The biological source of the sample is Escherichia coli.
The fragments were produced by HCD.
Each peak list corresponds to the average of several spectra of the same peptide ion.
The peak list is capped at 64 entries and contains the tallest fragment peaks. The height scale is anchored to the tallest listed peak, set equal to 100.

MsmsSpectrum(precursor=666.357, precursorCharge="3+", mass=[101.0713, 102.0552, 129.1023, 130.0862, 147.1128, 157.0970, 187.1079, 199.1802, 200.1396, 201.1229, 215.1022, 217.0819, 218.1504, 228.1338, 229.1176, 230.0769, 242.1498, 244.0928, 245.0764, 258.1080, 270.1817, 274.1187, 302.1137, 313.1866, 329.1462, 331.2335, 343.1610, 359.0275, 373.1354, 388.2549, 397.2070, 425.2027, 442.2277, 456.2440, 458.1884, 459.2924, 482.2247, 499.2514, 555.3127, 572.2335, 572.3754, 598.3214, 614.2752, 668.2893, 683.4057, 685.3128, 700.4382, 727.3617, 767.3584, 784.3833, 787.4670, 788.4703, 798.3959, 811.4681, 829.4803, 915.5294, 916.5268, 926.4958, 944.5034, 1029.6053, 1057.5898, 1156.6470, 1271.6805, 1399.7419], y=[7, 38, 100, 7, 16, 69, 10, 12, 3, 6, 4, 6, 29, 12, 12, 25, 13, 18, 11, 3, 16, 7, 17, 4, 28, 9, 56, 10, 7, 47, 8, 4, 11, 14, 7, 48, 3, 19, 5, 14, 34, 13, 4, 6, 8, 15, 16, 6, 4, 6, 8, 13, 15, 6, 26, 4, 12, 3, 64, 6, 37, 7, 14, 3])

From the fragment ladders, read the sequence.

A neutral mass of 1996.049 Da follows from the precursor at m/z 666.357 with charge 3+.

y ladder, read from the C-terminal end, beginning with water plus a proton (19.018):
y1 147.1128: +128.0950 = K
y2 218.1504: +71.0376 = A
y3 331.2335: +113.0831 = L/I
y4 388.2549: +57.0214 = G
y5 459.2924: +71.0375 = A
y6 572.3754: +113.0830 = L/I
y7 700.4382: +128.0628 = Q
y8 829.4803: +129.0421 = E
y9 944.5034: +115.0231 = D
y10 1057.5898: +113.0864 = L/I
y11 1156.6470: +99.0572 = V
y12 1271.6805: +115.0335 = D
y13 1399.7419: +128.0614 = Q
Interval from the last y ion to the full peptide (MH+): 597.31 = unidentified residues

b fragments, read from the N-terminus, starting with one proton (1.007):
b? 157.0970: +156.0897 = possibly R, or G + V (order not shown)
b? 270.1817: +113.0847 = L/I
b? 499.2514: +229.0697 = possibly D + N (order not shown)
b? 598.3214: +99.0700 = V

Putting the steps together: [156.0897 Da]L[229.0697 Da]VQDVLDEQLAGLAK. This is not a full sequence. Read L as L or I.

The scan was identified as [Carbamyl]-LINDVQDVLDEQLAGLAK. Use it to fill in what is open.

156.0897: [Carbamyl]-L, 156.090 by calculation
229.0697: ND, 229.070 by calculation
Peptide mass: 1996.048 Da (calculated).

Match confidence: 99%
Ions assigned: 101.0713 -> imm. Q, 102.0552 -> imm. E, 129.1023 -> a_1, 130.0862 -> y_1-NH3, 147.1128 -> y_1, 157.0970 -> b_1, 187.1079 -> internal DV-CO, 200.1396 -> y_2-H2O, 201.1229 -> y_2-NH3, 215.1022 -> internal DV, 217.0819 -> internal DE-CO, 218.1504 -> y_2, 228.1338 -> internal IN, 229.1176 -> internal LD, 230.0769 -> internal ND, 242.1498 -> internal QL, 244.0928 -> internal QD, 245.0764 -> internal DE, 258.1080 -> internal EQ, 270.1817 -> b_2, 313.1866 -> internal QLA, 329.1462 -> internal NDV, 331.2335 -> y_3, 343.1610 -> internal IND, 373.1354 -> internal DEQ, 388.2549 -> y_4, 442.2277 -> internal INDV, 456.2440 -> internal QDVL, 458.1884 -> internal DVQD, 459.2924 -> y_5, 482.2247 -> b_4-NH3, 499.2514 -> b_4, 572.3754 -> y_6, 598.3214 -> b_5, 683.4057 -> y_7-NH3, 700.4382 -> y_7, 811.4681 -> y_8-H2O, 829.4803 -> y_8, 926.4958 -> y_9-H2O, 944.5034 -> y_9, 1057.5898 -> y_10, 1156.6470 -> y_11, 1271.6805 -> y_12, 1399.7419 -> y_13